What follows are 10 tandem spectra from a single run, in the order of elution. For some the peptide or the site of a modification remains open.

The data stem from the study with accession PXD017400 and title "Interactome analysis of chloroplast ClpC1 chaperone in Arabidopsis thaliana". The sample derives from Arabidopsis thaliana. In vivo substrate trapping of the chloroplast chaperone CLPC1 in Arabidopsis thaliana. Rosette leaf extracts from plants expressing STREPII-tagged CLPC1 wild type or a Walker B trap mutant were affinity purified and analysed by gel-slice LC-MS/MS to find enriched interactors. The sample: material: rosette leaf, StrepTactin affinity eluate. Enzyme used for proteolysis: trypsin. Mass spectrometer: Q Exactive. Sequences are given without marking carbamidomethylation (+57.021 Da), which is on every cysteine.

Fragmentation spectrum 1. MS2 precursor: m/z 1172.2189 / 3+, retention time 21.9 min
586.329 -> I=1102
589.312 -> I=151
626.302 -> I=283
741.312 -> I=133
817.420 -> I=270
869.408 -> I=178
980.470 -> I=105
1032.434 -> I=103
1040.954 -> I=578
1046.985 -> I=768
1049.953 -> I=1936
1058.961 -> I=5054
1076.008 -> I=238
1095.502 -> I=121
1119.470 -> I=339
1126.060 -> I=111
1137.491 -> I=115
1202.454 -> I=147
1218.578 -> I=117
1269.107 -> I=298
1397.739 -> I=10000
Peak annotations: no ion series assigned
Rank 1: none found

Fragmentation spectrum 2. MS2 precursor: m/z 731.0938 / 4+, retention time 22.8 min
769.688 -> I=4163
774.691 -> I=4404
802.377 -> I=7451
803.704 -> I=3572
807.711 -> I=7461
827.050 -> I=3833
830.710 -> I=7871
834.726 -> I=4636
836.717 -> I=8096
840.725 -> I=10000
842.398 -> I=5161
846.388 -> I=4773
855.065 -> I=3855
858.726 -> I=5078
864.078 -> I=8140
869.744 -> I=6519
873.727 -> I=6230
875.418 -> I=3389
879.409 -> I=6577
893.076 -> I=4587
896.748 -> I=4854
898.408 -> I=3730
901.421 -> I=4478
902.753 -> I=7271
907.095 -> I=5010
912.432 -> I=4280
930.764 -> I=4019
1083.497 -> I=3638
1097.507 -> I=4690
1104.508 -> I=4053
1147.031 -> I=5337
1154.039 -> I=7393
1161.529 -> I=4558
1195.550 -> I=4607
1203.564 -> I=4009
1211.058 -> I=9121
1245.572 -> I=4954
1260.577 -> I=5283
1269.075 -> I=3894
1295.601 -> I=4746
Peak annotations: no ion series assigned
Rank 1: unassigned

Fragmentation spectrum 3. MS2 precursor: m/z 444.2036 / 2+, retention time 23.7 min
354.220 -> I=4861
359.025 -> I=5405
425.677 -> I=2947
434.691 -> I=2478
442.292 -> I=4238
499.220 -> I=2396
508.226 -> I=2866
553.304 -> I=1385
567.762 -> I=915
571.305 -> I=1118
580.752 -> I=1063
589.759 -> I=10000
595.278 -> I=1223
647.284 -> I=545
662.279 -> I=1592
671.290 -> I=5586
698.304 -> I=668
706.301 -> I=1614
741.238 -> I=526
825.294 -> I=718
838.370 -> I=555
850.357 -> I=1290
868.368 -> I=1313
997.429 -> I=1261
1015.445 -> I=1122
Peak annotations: no ion series assigned
Rank 1: unknown

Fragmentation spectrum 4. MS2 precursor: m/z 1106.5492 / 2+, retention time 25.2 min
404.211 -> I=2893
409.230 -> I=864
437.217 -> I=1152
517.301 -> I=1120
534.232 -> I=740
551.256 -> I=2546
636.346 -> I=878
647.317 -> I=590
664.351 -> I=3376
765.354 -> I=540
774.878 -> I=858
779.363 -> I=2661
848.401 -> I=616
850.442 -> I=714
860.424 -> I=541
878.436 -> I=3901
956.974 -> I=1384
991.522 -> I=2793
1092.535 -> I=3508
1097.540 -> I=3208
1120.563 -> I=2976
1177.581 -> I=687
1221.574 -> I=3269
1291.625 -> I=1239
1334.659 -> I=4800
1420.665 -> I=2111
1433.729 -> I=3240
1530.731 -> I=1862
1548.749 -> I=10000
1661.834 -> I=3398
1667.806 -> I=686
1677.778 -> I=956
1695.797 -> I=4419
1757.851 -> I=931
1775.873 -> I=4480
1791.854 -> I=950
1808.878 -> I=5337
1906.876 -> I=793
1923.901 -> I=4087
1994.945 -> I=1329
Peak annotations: no ion series assigned
Rank 1: unidentified
Part of the spectrum fits: LGEHNIDVLEGNEQFINAAK (2+), giving b4 437.217, b5 551.256, b7 779.363, b8 878.436, b9 991.522, b10 1120.563, b11 1177.581, b12 1291.625, b13 1420.665, b15 1695.797, b16 1808.878

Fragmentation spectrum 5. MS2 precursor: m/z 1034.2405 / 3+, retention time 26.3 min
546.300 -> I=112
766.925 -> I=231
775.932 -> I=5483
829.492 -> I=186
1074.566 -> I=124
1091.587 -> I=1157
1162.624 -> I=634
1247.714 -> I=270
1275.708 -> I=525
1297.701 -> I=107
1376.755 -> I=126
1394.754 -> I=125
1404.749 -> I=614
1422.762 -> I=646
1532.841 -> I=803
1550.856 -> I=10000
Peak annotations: no ion series assigned
Rank 1: unknown

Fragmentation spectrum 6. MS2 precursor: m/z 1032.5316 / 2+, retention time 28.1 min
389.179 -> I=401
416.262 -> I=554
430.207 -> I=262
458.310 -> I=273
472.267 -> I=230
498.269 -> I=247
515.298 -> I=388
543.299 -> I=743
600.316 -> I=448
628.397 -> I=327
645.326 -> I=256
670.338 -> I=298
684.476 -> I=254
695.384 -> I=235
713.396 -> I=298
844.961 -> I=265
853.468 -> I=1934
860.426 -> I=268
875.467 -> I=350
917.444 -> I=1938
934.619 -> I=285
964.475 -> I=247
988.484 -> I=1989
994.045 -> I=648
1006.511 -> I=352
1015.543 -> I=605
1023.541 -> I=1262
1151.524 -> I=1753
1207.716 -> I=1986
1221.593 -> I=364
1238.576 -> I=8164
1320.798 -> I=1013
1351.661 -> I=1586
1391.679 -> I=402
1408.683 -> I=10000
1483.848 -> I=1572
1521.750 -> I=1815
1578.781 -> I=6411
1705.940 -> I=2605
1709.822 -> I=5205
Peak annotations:
  1408.683 y13
  1238.576 y11
  1578.781 y15
  1709.822 y16
  988.484 y9
  917.444 y8
  1521.750 y14
  1151.524 y10
  1351.661 y12
  1023.541 p-18^2
  543.299 b6
  416.262 y3
  1391.679 y13-17
  515.298 a6
  713.396 b8
  860.426 y7
  645.326 y5
  695.384 b8-18
Rank 1: IGAIMGLGISYAGSQNDQIR
Reliability: 0.99
Bonds covered: 12 of 19

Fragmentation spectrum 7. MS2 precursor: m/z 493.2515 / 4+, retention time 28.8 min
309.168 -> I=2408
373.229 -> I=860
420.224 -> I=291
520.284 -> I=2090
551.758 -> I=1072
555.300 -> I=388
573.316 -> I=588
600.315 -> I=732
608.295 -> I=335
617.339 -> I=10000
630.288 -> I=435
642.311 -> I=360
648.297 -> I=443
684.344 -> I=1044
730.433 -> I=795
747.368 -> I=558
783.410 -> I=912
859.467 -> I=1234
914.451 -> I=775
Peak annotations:
  551.758 y9^2
  684.344 y5
  783.410 y6
  914.451 y7
  555.300 y4
  642.311 b6
Rank 1: VQDVAELLGMMVEDHKR
Reliability: 0.90
Bonds covered: 6 of 16

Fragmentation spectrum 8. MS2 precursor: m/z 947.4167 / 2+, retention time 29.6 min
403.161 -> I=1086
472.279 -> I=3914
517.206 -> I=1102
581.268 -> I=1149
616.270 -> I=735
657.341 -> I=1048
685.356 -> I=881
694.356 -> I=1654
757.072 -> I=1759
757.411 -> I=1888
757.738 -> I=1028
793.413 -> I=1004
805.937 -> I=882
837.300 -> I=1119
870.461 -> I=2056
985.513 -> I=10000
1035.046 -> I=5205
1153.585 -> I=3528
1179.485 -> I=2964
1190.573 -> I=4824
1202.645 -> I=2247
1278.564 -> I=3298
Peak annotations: no ion series assigned
Rank 1: no peptide assigned

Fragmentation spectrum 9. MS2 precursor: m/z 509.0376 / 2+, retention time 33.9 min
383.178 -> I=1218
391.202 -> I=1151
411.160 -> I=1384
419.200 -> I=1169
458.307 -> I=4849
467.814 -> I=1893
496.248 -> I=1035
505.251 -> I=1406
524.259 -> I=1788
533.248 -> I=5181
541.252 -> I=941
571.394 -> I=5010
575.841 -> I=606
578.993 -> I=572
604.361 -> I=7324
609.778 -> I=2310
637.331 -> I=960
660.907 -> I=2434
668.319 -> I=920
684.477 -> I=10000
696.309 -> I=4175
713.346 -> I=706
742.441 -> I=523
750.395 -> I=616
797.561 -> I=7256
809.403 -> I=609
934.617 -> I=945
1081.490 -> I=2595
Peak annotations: no ion series assigned
Rank 1: not identified

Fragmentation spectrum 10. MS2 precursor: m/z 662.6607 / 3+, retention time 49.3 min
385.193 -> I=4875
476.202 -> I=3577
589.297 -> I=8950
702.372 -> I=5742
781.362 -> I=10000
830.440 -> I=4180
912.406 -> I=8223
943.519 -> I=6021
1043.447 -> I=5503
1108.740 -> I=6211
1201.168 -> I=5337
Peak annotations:
  781.362 b7
  589.297 y5
  912.406 b8
  943.519 y8
  702.372 y6
  1043.447 b9
  830.440 y7
  476.202 y4
Rank 1: AHPDVFNMMLQILEDGR
Reliability: 0.90
Bonds covered: 7 of 16